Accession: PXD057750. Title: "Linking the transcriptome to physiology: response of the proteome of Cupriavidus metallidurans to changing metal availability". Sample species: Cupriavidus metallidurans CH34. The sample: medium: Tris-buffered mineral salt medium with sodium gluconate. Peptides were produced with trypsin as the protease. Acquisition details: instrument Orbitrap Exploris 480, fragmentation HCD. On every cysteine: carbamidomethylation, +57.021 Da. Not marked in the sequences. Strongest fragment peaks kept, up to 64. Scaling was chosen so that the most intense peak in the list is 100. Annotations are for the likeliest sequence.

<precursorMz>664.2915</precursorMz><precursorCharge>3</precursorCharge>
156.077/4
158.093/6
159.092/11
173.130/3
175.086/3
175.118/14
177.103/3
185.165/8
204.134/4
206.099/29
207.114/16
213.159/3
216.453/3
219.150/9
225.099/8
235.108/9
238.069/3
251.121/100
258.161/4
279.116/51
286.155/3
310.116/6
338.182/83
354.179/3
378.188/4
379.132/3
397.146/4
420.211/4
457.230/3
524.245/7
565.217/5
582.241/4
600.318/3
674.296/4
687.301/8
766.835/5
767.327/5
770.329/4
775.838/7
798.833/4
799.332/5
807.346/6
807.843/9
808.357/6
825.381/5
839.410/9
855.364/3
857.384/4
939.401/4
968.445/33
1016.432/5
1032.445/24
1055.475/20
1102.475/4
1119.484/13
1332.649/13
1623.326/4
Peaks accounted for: y1 = 175.118, y2 = 338.182, y4 = 524.245, y5 = 687.301, y8 = 1032.445, y9 = 1119.484, y13 2+ = 807.346, b2 = 279.116, b3 = 378.188, y1-NH3 = 158.093, y8-CH4SO = 968.445, y9-CH4SO = 1055.475, y13-NH3 2+ = 798.833, b7-NH3 = 855.364, a2 = 251.121, internal YA-CO = 207.114, internal HS = 225.099, internal YA = 235.108, internal VW-CO = 258.161, internal VW = 286.155, immonium W = 159.092, y13-NH3 2+ iso1 = 799.332, y13 2+ iso1 = 807.843
Sequence: MFVWGNHSPTM[Oxidation]YADYR
Estimated probability: 0.99
Other candidates: none
Mods: oxidation on M11; Molecular formula: C90H123N23O25S2; Theoretical neutral mass: 1989.8502 Da; Share of listed intensity explained: 70%; Backbone bonds with an ion: 8 of 15; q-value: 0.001; Protein: Malate dehydrogenase (mdh, Q1LKG0); Location: 182-197; Species: Cupriavidus metallidurans; Measured neutral mass: 1989.853 Da; Order taken from the database: M1-F2, W4-H7, P9-M11, A13-D14